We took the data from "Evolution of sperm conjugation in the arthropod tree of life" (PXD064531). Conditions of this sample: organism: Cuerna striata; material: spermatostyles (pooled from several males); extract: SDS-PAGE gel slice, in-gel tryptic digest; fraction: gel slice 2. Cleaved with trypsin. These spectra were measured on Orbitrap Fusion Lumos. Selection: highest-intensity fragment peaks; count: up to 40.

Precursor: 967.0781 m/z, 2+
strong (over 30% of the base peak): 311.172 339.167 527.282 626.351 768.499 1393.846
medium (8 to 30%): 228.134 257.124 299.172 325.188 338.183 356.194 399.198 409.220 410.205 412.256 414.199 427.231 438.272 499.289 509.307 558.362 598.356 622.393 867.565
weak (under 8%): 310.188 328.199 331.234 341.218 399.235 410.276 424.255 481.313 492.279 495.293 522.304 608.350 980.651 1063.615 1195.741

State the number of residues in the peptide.
A total of 19 residues.

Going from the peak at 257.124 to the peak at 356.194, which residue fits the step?
Measured gap 99.070 versus residue mass 99.068: a match to valine (V).

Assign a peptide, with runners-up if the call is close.
QAGVAIPTSQLVPLNIAIK 0.99

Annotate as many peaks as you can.
mz,ion
228.134,internal-LN
257.124,b3
299.172,internal-NIA
325.188,internal-PLN
328.199,a4
331.234,y3
338.183,b4-H2O
339.167,b4-NH3
341.218,internal-QLV
356.194,b4
399.235,a5
409.220,b5-H2O
410.205,b5-NH3
412.256,internal-LNIA
414.199,internal-PTSQ
424.255,internal-VPLN
427.231,b5
438.272,internal-QLVP
509.307,internal-PLNIA
522.304,b6-H2O
527.282,internal-PTSQL
558.362,y5
622.393,internal-PLNIAI
626.351,internal-PTSQLV
768.499,y7
867.565,y8
980.651,y9
1195.741,y11
1393.846,y13